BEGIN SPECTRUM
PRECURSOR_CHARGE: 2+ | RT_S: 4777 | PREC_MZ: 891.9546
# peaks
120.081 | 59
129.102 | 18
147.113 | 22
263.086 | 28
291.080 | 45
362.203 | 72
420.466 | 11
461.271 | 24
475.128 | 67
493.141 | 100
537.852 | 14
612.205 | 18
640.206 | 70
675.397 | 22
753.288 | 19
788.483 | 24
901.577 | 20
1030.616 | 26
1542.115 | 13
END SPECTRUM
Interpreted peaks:
- y1 +K, 147.113
- y3 +SQ, 362.203
- y4 +V, 461.271
- y6 +TL, 675.397
- y7 +L, 788.483
- y8 +L, 901.577
- y9 +E, 1030.616
- b2 +C[Pyro-carbamidomethyl]F, 291.080
- b4 +SD, 493.141
- b5 +F, 640.206
- b6 +I, 753.288
- y1-H2O, 129.102
- b4-H2O, 475.128
- a2, 263.086
- imm. F, 120.081
Best match: C[Pyro-carbamidomethyl]FSDFIELLTLVSQK (75%)

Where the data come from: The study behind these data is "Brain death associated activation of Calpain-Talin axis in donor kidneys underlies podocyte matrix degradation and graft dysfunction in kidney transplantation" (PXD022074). The biological source of the sample is Homo sapiens. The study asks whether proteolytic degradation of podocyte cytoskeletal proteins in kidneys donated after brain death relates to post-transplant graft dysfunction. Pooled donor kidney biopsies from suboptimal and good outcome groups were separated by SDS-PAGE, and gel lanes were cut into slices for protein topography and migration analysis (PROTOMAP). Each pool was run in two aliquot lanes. The sample: run type: fraction series; material: kidney cortex biopsy, pooled; fraction: gel slice 15. The peptides come from proteins digested with trypsin. Which instrument? Q Exactive HF.